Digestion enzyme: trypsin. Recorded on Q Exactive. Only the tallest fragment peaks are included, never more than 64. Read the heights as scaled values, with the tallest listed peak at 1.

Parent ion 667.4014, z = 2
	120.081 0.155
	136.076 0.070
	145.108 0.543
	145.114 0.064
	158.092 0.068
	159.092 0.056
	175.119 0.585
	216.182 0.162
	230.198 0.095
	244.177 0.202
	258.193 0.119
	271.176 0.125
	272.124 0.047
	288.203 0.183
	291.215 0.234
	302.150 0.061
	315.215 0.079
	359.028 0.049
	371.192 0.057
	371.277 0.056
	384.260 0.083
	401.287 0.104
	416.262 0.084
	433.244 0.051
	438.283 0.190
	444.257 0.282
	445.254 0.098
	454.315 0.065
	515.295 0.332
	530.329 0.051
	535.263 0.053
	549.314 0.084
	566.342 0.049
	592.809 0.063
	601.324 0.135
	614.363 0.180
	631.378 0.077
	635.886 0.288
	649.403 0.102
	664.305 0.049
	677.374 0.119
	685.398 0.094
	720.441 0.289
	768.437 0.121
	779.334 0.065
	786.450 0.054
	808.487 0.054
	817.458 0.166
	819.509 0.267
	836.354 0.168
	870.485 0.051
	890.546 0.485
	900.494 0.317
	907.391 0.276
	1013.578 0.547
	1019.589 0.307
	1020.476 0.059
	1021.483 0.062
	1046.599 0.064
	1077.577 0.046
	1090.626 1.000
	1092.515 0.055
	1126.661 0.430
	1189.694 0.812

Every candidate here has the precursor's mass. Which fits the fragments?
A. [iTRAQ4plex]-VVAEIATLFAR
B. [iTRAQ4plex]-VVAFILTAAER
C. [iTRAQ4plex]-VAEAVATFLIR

C - [iTRAQ4plex]-VAEAVATFLIR. How many b and y ions does each candidate match? 3 for A, 3 for B and 17 for C.

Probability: 0.99
Peak assignments:
* 120.081 = imm(F)
* 145.108 = tag ion
* 158.092 = y1-NH3
* 175.119 = y1
* 216.182 = a1
* 244.177 = b1
* 271.176 = y2-NH3
* 272.124 = internal AEA
* 288.203 = y2
* 315.215 = b2
* 371.192 = internal AEAV
* 384.260 = y3-NH3
* 401.287 = y3
* 416.262 = a3
* 433.244 = internal ATFL
* 444.257 = b3
* 515.295 = b4
* 614.363 = b5
* 649.403 = y5
* 685.398 = b6
* 720.441 = y6
* 768.437 = b7-H2O
* 786.450 = b7
* 819.509 = y7
* 890.546 = y8
* 1019.589 = y9
* 1046.599 = b9
* 1090.626 = y10